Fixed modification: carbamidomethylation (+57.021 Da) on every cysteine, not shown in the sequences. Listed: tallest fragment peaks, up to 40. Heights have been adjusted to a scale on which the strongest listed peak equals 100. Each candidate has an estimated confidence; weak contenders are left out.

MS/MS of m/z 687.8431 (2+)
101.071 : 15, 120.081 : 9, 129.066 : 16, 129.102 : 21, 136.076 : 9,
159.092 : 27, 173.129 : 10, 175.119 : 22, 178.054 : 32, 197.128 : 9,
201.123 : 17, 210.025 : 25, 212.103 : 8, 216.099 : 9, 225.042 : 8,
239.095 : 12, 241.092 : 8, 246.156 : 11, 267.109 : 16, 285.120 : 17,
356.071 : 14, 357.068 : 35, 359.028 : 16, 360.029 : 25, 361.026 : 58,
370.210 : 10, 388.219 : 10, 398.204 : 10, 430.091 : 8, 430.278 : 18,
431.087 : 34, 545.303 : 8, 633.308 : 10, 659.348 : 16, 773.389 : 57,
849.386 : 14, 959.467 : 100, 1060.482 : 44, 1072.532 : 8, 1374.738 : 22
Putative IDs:
1. GASSLWNNDALAR, 0.99
Modifications: none
Calculated mass: 1373.6688 Da
Intensity explained: 40%
Backbone bonds with an ion: 9 of 12
Fragment annotation: a2 at 101.071, b2 at 129.066, immonium W at 159.092, y1 at 175.119, b3 at 216.099, y2 at 246.156, b4-H2O at 285.120, b5-H2O at 398.204, y4 at 430.278, y5 at 545.303, y6 at 659.348, y7 at 773.389, y8 at 959.467

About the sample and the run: Enzymatic digestion was performed using trypsin. The instrument was Orbitrap Fusion. The peak lists were processed by MaxQuant, which moves fragments of known charge to their 1+ m/z.